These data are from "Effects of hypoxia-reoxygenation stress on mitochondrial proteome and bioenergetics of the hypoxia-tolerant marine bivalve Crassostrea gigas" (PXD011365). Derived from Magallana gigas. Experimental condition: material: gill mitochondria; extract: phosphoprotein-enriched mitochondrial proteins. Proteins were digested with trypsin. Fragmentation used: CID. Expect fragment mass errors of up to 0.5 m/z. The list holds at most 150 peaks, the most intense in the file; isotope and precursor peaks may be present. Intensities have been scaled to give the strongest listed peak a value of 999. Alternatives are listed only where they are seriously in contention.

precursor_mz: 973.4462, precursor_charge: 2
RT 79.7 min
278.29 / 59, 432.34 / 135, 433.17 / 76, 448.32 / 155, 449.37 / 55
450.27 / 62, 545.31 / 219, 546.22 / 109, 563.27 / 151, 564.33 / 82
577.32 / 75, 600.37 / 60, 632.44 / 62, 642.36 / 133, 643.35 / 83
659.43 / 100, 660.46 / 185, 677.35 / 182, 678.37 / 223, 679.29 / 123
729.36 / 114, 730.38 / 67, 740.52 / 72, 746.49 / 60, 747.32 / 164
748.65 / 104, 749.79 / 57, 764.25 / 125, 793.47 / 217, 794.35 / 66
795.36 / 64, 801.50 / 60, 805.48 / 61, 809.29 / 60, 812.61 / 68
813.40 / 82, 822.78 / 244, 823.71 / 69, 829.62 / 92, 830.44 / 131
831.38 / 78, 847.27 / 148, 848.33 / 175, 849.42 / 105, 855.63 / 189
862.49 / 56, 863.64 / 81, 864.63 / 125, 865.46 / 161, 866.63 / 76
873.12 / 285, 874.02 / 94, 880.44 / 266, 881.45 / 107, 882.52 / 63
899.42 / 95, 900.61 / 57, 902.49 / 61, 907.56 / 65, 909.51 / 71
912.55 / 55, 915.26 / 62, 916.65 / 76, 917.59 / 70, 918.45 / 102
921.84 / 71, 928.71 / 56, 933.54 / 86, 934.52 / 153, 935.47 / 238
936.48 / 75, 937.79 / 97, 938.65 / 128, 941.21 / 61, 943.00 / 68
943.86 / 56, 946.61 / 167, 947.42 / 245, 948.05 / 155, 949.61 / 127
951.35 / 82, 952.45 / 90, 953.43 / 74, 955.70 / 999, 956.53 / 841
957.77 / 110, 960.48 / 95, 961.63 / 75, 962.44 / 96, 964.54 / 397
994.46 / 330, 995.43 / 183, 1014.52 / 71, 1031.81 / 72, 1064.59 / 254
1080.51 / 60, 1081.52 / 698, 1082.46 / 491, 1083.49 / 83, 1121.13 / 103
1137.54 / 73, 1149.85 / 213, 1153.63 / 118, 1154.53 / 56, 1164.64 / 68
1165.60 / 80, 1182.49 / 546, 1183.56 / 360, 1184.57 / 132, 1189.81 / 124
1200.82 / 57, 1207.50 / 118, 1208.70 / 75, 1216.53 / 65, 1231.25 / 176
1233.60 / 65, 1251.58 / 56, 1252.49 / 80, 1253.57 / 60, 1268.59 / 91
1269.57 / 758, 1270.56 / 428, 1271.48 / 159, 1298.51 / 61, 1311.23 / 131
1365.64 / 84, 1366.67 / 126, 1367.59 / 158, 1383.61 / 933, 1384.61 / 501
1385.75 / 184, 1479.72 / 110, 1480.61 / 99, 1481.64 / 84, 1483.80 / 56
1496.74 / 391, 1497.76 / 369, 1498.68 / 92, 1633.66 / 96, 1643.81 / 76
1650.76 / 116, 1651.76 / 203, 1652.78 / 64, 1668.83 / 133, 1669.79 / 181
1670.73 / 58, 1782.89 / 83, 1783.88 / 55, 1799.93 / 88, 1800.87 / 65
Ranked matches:
* SNTFLNSTSNSDTEGIMK (confidence 99%)
Formula: C79H128N22O33S; Calculated mass: 1944.8735 Da; Explained intensity: 51%; Bonds covered: 15 of 17
Peak annotations: y2 at 278.29, y4 at 448.32, y4 iso1 at 449.37, b4 at 450.27, b5-H2O at 545.31, b5 at 563.27, y5 at 577.32, b6-H2O at 659.43, b6 at 677.35, y6 at 678.37, y6 iso1 at 679.29, b7-H2O at 746.49, b7-NH3 at 747.32, b7 at 764.25, y7 at 793.47, y7 iso1 at 794.35, b8-NH3 at 848.33, b8-NH3 iso1 at 849.42, y8-H2O at 862.49, b8 at 865.46, b8 iso1 at 866.63, y16^2 at 873.12, y8 at 880.44, y8 iso1 at 881.45, b9-H2O at 934.52, b9-NH3 at 935.47, b9-NH3 iso1 at 936.48, b9 at 952.45, prec-H2O^2 at 964.54, y9 at 994.46, y9 iso1 at 995.43, y10 at 1081.52, y10 iso1 at 1082.46, b11 at 1153.63, b11 iso1 at 1154.53, y11-NH3 at 1165.60, y11 at 1182.49, y11 iso1 at 1183.56, b12 at 1268.59, y12 at 1269.57, y12 iso1 at 1270.56, y13-H2O at 1365.64, y13 at 1383.61, y13 iso1 at 1384.61, y14-NH3 at 1479.72, y14 at 1496.74, y14 iso1 at 1497.76, y15 at 1643.81, b16-H2O at 1650.76, b16-NH3 at 1651.76, b16-NH3 iso1 at 1652.78, b16 at 1668.83, b17 at 1799.93, b17 iso1 at 1800.87